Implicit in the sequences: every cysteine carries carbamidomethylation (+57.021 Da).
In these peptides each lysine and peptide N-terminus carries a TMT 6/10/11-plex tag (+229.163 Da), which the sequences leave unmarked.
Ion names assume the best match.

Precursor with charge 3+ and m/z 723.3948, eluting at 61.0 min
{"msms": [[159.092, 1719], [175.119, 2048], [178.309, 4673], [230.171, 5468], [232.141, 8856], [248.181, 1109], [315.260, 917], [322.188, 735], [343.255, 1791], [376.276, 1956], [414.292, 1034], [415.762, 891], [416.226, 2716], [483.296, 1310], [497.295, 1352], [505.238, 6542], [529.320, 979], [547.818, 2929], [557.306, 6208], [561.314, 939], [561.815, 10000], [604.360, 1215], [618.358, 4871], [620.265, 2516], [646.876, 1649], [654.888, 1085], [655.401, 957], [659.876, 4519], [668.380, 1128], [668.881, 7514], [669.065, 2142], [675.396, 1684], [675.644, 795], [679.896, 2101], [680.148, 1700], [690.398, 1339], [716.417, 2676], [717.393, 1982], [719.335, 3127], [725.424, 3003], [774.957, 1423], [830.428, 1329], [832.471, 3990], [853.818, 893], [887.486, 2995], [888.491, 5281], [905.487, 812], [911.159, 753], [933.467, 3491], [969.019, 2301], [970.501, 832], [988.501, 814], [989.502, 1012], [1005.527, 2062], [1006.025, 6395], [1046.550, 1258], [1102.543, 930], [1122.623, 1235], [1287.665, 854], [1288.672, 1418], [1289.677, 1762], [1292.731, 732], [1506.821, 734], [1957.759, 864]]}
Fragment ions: 175.12 y1; 230.17 whole tag; 232.14 y2; 415.76 b4(2+); 497.30 b5(2+); 505.24 y5; 561.82 b6(2+); 618.36 b7(2+); 620.27 y6; 659.88 b8-H2O(2+); 668.88 b8(2+); 716.42 b9-H2O(2+); 717.39 parent-H2O(3+); 719.34 y7; 725.42 b9(2+); 774.96 b10(2+); 832.47 b11(2+); 905.49 y15(2+); 933.47 y9; 969.02 b14(2+); 1046.55 y10; 1122.62 b6
Hits:
#1 EKGGYEITIVDASN[Deamidated]GR, 0.99
Modified residues: deamidation on N14
Formula: C88[13C]8H156N22[15N]2O32
Calculated monoisotopic mass: 2167.1527 Da
Mass error: +4.6 ppm
Explained intensity: 52%
Stretches of unproven order: K2-G4, A12-N14

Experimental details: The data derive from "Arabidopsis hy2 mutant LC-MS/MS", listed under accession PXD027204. Sample: Arabidopsis thaliana. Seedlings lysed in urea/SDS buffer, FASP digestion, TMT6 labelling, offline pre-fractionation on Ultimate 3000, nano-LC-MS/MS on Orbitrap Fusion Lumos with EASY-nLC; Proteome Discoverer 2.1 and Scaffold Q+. Sample conditions: strain: Col-4; material: seedlings; genotype: wild type; medium: half-strength Murashige and Skoog, 1% sucrose, agar; fraction: 5. The digest was prepared with trypsin. The measurements used Orbitrap Fusion Lumos as the mass spectrometer and HCD for fragmentation.